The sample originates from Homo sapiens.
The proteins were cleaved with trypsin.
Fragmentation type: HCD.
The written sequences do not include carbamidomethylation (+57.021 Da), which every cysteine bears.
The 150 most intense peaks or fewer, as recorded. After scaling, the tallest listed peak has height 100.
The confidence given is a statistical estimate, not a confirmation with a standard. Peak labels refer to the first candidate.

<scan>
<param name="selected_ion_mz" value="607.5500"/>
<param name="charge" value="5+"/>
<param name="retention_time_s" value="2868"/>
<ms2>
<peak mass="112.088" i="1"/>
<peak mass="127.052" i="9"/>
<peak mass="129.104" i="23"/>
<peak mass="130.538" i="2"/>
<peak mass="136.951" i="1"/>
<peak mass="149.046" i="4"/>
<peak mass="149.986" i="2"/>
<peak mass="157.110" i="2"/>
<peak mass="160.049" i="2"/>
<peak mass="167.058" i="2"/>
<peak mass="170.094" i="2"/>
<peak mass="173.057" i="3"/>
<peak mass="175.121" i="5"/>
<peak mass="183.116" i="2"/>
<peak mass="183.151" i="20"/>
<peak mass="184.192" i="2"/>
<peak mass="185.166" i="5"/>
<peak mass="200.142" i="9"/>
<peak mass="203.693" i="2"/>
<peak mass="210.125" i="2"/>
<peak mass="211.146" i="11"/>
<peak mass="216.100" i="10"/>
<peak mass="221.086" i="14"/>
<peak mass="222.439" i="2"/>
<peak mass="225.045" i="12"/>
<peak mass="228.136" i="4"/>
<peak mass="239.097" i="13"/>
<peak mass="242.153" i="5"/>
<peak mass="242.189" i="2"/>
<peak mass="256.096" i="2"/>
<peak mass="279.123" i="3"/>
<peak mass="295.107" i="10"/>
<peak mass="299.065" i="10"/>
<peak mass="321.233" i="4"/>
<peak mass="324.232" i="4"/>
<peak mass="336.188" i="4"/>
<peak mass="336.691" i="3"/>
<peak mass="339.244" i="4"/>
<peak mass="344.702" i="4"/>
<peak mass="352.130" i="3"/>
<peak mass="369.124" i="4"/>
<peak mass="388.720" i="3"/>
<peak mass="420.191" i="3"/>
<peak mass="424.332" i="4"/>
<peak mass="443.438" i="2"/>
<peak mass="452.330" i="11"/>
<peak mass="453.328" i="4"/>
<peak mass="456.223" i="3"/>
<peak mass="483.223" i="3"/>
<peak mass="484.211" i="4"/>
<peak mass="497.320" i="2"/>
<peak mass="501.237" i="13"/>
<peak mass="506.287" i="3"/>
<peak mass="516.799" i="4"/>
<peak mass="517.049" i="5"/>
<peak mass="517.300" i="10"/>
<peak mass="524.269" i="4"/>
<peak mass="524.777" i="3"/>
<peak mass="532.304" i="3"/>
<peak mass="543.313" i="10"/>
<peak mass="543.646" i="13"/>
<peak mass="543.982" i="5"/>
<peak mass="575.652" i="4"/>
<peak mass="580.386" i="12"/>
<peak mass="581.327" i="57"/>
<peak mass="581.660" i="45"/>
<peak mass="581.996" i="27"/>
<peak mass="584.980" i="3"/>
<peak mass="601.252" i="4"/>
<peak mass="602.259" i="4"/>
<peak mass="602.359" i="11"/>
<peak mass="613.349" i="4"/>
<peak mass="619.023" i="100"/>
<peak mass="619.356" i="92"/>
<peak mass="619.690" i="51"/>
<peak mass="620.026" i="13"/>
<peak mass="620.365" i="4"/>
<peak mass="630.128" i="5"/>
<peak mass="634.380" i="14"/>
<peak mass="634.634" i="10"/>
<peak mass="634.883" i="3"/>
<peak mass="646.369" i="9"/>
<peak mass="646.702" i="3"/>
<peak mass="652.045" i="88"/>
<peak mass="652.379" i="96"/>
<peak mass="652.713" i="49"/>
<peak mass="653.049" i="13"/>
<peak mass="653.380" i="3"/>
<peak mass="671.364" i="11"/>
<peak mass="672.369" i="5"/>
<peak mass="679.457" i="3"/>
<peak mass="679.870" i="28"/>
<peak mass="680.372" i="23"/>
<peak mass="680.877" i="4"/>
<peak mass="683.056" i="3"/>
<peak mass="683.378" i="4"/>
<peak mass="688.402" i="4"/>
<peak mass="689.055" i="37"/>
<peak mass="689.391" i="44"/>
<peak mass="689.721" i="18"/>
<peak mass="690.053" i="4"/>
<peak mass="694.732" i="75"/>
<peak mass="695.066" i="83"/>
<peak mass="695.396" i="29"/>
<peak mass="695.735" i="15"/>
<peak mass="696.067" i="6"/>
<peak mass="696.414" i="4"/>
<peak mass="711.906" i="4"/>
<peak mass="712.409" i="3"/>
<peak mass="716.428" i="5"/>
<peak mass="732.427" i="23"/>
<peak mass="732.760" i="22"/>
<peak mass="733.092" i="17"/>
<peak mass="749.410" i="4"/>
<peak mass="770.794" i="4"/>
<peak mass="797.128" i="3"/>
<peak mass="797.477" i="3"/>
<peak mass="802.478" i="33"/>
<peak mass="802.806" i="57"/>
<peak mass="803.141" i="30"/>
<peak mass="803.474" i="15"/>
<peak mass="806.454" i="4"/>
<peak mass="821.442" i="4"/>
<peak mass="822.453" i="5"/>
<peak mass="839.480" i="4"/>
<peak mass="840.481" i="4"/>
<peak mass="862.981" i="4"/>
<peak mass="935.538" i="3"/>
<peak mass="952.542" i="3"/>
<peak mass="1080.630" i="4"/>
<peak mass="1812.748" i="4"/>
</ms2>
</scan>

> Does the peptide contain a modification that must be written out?
None.

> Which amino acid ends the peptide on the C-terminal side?
R (arginine).

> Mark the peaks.
175.121 y1, 688.402 y5, 344.702 y5^2, 679.870 y12^2, 543.313 y14^3, 581.327 y15^3, 619.023 y16^3, 652.045 y17^3, 694.732 y18^3, 732.427 y19^3, 802.478 y21^3, 173.057 b2, 501.237 b5, 157.110 y1-H2O, 671.364 y5-NH3, 336.188 y5-NH3^2, 749.410 y13-NH3^2, 862.981 y15-NH3^2, 256.096 b3-H2O, 483.223 b5-H2O, 484.211 b5-NH3, 822.453 b8-NH3, 935.538 b9-NH3, 532.304 b10-NH3^2, 183.151 internal PI-CO, 200.142 internal NI-CO, 211.146 internal PI, 216.100 internal TN, 228.136 internal NI, 242.153 internal LQ, 242.189 internal IK, 324.232 internal PIL, 339.244 internal IKP, 452.330 internal IKPI, 112.088 R-NH3 immonium, 336.691 y5-NH3^2 13C, 543.646 y14^3 13C, 543.982 y14^3 13C2, 581.660 y15^3 13C, 581.996 y15^3 13C2, 619.356 y16^3 13C, 619.690 y16^3 13C2, 620.026 y16^3 13C3, 652.379 y17^3 13C, 652.713 y17^3 13C2, 653.049 y17^3 13C3, 672.369 y5-NH3 13C, 680.372 y12^2 13C, 680.877 y12^2 13C2, 695.066 y18^3 13C, 695.396 y18^3 13C2, 695.735 y18^3 13C3, 732.760 y19^3 13C, 733.092 y19^3 13C2, 802.806 y21^3 13C, 803.141 y21^3 13C2, 803.474 y21^3 13C3

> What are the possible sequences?
GDTNIKPILQVINIRPITTGNSPPRYR, confident